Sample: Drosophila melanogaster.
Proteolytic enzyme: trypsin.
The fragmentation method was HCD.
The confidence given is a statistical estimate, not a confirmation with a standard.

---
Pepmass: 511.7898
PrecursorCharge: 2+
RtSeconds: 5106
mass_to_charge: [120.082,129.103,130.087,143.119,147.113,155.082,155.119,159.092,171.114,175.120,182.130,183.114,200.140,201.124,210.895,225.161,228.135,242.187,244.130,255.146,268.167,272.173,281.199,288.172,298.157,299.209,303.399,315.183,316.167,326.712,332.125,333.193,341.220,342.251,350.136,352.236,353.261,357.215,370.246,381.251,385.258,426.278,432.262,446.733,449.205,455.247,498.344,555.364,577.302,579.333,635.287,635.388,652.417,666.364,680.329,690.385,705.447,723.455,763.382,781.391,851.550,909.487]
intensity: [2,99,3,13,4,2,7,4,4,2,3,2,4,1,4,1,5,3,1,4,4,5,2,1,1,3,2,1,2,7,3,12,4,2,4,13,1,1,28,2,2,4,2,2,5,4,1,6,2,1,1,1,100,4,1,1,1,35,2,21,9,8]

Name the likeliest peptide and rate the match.
IKDSFVWK, 99%

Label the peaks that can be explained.
120.082 = immonium F; 129.103 = y1-H2O; 130.087 = y1-NH3; 147.113 = y1; 159.092 = immonium W; 225.161 = b2-NH3; 242.187 = b2; 315.183 = y2-H2O; 316.167 = y2-NH3; 333.193 = y2; 357.215 = b3; 432.262 = y3; 446.733 = y7-NH3^2+; 455.247 = y7^2+; 579.333 = y4; 666.364 = y5; 690.385 = b6; 763.382 = y6-H2O; 781.391 = y6; 909.487 = y7